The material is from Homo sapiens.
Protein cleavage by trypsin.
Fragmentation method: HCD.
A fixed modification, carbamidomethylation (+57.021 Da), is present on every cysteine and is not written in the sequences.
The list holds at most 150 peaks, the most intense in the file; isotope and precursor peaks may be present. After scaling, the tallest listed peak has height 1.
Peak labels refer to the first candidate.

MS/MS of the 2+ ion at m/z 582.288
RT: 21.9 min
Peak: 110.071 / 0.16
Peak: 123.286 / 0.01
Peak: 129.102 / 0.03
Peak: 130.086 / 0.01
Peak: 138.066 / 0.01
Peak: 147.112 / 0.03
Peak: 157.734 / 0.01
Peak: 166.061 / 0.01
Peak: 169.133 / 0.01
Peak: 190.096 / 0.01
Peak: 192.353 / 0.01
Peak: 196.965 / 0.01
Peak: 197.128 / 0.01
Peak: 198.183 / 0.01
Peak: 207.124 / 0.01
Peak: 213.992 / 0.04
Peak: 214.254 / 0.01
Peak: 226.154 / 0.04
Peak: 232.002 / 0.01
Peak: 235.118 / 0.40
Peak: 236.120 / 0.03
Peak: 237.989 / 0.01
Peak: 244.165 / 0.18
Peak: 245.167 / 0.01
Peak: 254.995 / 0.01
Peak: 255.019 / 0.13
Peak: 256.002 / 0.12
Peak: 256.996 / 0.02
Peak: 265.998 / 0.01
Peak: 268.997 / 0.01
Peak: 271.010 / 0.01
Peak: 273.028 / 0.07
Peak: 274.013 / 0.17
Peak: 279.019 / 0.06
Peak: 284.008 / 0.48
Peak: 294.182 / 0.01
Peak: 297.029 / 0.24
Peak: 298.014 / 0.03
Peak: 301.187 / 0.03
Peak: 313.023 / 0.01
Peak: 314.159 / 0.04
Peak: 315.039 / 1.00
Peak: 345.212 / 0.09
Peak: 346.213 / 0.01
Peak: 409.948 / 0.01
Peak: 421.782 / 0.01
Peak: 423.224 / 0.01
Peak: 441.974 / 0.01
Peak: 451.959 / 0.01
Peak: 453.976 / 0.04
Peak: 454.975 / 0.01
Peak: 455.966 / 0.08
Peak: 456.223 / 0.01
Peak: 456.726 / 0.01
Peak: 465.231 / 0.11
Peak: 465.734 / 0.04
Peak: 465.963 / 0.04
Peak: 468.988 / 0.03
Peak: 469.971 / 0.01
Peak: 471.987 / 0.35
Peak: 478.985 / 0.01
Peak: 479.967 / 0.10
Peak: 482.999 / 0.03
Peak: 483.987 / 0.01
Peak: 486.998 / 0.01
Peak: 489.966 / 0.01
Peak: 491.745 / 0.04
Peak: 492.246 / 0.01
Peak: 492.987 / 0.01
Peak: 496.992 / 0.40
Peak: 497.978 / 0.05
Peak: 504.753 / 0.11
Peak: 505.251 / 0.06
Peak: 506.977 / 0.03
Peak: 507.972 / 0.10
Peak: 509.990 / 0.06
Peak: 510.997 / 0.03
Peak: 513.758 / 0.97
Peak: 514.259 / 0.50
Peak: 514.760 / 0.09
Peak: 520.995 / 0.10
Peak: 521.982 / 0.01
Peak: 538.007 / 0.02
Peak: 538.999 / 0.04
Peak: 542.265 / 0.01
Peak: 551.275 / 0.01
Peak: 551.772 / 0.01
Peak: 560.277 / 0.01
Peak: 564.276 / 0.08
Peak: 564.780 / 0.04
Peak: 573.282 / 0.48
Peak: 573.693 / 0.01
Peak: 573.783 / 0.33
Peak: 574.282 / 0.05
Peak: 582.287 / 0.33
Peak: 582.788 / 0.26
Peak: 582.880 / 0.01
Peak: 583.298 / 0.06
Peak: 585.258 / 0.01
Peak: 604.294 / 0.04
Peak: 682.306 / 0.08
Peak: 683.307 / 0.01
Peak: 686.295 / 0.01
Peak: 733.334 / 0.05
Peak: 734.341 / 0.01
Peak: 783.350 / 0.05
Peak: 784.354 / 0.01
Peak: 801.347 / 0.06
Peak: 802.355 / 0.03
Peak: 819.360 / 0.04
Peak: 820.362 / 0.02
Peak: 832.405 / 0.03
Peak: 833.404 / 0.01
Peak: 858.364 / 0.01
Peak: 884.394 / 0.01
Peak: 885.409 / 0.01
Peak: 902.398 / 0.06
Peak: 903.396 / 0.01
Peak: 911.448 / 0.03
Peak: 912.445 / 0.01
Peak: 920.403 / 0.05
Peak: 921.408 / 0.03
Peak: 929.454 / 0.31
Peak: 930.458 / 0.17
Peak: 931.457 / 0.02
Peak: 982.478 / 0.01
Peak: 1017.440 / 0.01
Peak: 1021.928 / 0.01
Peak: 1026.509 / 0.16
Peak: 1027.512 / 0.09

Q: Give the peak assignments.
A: 147.11 = y1 +K, 244.17 = y2 +P, 345.21 = y3 +T, 604.29 = y6 +SGD, 733.33 = y7 +E, 832.41 = y8 +V, 929.45 = y9 +P, 465.23 = y9^2, 1026.51 = y10 +P, 513.76 = y10^2, 235.12 = b2 +HP, 560.28 = b5 +PVE, 819.36 = b8 +SGD, 920.40 = b9 +T, 129.10 = y1-18, 130.09 = y1-17, 226.15 = y2-18, 911.45 = y9-18, 456.22 = y9-18^2, 504.75 = y10-18^2, 314.16 = b3-18, 542.27 = b5-18, 801.35 = b8-18, 902.40 = b9-18, 207.12 = a2, 573.28 = parent-18^2, 582.29 = parent^2, 169.13 = internal PV-28, 197.13 = internal PV, 294.18 = internal PPV, 423.22 = internal PPVE, 110.07 = immonium H, 236.12 = b2 iso1, 245.17 = y2 iso1, 346.21 = y3 iso1, 456.73 = y9-18^2 iso1, 465.73 = y9^2 iso1, 505.25 = y10-18^2 iso1, 514.26 = y10^2 iso1, 514.76 = y10^2 iso2, 573.78 = parent-18^2 iso1, 574.28 = parent-18^2 iso2, 582.79 = parent^2 iso1, 734.34 = y7 iso1, 802.36 = b8-18 iso1, 820.36 = b8 iso1, 833.40 = y8 iso1, 903.40 = b9-18 iso1, 912.45 = y9-18 iso1, 921.41 = b9 iso1, 930.46 = y9 iso1, 931.46 = y9 iso2, 1027.51 = y10 iso1

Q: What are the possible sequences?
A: HPPVESGDTPK (99%)

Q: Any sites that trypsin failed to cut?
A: Zero.

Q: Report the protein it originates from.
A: DNA (cytosine-5)-methyltransferase 3A (DNMT3A, Q9Y6K1), residues 57 to 67.

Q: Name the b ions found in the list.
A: b2, b5, b8 and b9.